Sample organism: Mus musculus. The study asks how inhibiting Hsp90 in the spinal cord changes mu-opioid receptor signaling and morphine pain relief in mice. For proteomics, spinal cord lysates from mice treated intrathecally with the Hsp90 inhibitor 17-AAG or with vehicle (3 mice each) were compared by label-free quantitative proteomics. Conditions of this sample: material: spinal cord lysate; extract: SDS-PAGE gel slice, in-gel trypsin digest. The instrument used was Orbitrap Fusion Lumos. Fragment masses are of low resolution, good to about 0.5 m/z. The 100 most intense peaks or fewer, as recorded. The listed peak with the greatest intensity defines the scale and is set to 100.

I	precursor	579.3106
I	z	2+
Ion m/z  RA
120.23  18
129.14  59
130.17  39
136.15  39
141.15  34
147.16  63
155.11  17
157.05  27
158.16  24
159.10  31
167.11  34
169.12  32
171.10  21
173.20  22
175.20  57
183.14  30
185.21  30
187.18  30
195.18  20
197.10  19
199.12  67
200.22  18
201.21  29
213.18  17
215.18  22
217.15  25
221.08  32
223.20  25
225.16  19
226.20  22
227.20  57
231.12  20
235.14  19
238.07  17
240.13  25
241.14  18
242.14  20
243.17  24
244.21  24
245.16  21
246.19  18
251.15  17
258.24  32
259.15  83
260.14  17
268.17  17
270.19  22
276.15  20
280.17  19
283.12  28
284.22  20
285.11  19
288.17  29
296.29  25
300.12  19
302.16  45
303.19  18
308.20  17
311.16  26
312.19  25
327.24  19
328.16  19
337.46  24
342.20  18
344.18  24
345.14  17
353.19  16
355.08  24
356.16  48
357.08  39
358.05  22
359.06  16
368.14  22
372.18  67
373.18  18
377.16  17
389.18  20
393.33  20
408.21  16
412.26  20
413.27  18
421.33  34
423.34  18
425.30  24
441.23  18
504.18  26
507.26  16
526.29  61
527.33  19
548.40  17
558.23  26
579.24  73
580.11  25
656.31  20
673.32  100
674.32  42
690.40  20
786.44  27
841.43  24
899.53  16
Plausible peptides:
1) [Gln->pyro-Glu]-QM[Oxidation]LLFTHIR, probability 0.99
Mods: cyclisation to pyroglutamate on the N-terminus and oxidation on M2
Elemental formula: C53H84N14O13S
Matched intensity: 24%
Bonds covered: 7 of 8
Protein's organism: Mus musculus
Observed mass: 1156.607 Da
Residues the ladder does not order: Q1-M2
Ions assigned:
- 120.23: immonium F
- 175.20: y1
- 231.12: a2
- 242.14: b2-NH3
- 259.15: b2
- 270.19: y2-H2O
- 288.17: y2
- 344.18: a3
- 355.08: b3-NH3
- 372.18: b3
- 373.18: b3 isotope
- 425.30: y3
- 526.29: y4
- 527.33: y4 isotope
- 673.32: y5
- 674.32: y5 isotope
- 786.44: y6
- 899.53: y7